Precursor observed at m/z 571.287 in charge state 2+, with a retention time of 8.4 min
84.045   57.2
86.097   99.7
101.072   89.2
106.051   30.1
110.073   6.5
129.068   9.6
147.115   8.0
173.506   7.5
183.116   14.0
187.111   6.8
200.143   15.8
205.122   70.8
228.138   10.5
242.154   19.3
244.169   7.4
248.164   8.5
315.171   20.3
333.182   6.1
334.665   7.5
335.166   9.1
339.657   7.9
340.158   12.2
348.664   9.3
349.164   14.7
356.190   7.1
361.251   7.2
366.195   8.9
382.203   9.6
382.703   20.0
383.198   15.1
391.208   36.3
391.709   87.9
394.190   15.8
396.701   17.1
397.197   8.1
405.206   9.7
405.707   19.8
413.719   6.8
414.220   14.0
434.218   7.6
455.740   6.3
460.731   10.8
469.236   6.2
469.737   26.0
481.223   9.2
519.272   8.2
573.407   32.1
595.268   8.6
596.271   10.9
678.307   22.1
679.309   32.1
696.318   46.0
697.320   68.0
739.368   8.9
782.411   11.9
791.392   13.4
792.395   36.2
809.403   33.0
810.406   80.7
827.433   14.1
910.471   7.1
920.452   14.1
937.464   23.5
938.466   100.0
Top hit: AGAGHSNTLQVS
Est. probability: 99%
Chemical formula: C46H76N16O18
Calculated monoisotopic mass: 1140.5523 Da
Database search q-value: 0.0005
Organism: Saccharomyces cerevisiae
Peptide ends: one end was not made by the enzyme
Residues the ladder does not order: A1-G2, A3-H5
Peak assignments: 86.097 (imm. L/I), 101.072 (a2+), 205.122 (y2+), 84.045 (imm. Q-NH3), 696.318 (b8+), 809.403 (b9+), 106.051 (y1+), 937.464 (b10+), 678.307 (b8-H2O+), 315.171 (y3-H2O+), 394.190 (b5+), 791.392 (b9-H2O+), 405.206 (b9++), 129.068 (b2+), 348.664 (b8++), 481.223 (b6+), 366.195 (a5+), 595.268 (b7+), 339.657 (b8-H2O++), 187.111 (y2-H2O+), 110.073 (imm. H), 469.236 (b10++), 333.182 (y3+)

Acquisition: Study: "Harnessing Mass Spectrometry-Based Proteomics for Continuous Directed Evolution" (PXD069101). Organism(s): Saccharomyces cerevisiae. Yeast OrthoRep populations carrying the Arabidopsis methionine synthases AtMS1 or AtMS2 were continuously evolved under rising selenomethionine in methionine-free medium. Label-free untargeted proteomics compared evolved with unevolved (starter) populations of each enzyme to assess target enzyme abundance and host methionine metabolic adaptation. Conditions of this sample: method: nano C18 LC, Orbitrap Fusion DDA, label-free. Proteins were proteolysed with trypsin. MS/MS fragmentation: HCD.